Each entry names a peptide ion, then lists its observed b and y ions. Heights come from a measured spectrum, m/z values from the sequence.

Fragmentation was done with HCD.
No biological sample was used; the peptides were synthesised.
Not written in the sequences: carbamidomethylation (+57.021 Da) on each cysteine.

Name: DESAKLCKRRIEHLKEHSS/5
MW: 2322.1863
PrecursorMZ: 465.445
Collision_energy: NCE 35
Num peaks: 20
106.050 46 y1
193.082 93 y2
245.077 100 b2
294.143 4 y5^2
330.141 17 y3
332.109 7 b3
350.685 21 y6^2
419.214 5 y7^2
453.250 3 b11^3
459.183 12 y4
496.265 19 b12^3
507.287 25 y12^3
541.951 14 b13^3
560.630 6 y13^3
587.278 15 y5
598.325 32 y14^3
618.328 3 y10^2
641.023 45 y15^3
664.702 23 y16^3
693.713 4 y17^3

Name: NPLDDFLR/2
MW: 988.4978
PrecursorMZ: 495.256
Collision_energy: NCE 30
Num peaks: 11
175.119 17 y1
212.103 8 b2
288.203 12 y2
325.187 8 b3
435.271 28 y3
438.235 57 y7^2
440.214 1 b4
550.298 24 y4
665.325 100 y5
778.409 48 y6
875.462 8 y7

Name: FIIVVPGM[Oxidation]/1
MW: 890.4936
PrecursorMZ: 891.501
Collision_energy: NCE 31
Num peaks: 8
166.053 11 y1
223.075 13 y2
261.160 30 b2
320.127 100 y3
374.244 58 b3
419.196 12 y4
473.312 33 b4
572.381 3 b5

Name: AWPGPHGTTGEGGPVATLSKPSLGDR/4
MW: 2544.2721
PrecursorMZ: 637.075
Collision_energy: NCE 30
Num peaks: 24
175.119 6 y1
258.124 34 b2
258.149 1 y7^3
386.719 1 y7^2
447.589 6 y13^3
486.777 3 y9^2
537.301 9 y10^2
644.336 34 y6
670.880 10 y13^2
679.684 3 y21^3
699.391 2 y14^2
712.034 5 y22^3
727.902 10 y15^2
731.042 5 y23^3
763.393 100 y24^3
772.431 5 y7
820.934 4 y17^2
859.463 17 y8
871.458 3 y18^2
950.492 5 y20^2
972.547 5 y9
1019.022 1 y21^2
1073.595 8 y10
1144.632 5 y11

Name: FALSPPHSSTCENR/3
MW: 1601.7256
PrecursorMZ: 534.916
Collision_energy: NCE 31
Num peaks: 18
175.119 1 y1
219.113 21 b2
289.162 4 y2
332.197 1 b3
419.216 1 b8^2
495.707 16 y8^2
544.233 14 y9^2
578.235 1 y4
592.759 100 y10^2
636.275 21 y11^2
679.283 2 y5
692.817 7 y12^2
728.336 9 y13^2
766.315 5 y6
853.347 11 y7
990.406 7 y8
1087.458 14 y9
1184.511 2 y10

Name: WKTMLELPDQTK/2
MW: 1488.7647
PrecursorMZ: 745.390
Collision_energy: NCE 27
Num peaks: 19
147.113 5 y1
248.160 4 y2
315.182 40 b2
376.219 9 y3
416.229 15 b3
547.270 2 b4
588.299 43 y5
652.350 20 y11^2
660.354 9 b5
701.383 26 y6
789.396 7 b6
830.425 32 y7
902.480 14 b7
943.509 25 y8
1074.550 26 y9
1114.560 5 b9
1175.598 100 y10
1242.619 2 b10
1343.666 2 b11

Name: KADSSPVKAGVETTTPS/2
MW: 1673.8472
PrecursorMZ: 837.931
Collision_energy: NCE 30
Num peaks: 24
200.139 3 b2
203.103 100 y2
304.150 15 y3
315.166 7 b3
402.198 2 b4
489.230 12 b5
506.246 1 y5
520.790 2 b11^2
585.312 3 b12^2
635.836 7 b13^2
685.352 17 b7
686.359 14 b14^2
736.883 40 b15^2
785.410 5 b16^2
813.446 7 b8
884.484 6 b9
990.510 3 y10
1040.573 7 b11
1169.616 5 b12
1186.631 5 y12
1270.664 4 b13
1273.663 2 y13
1371.711 4 b14
1472.759 7 b15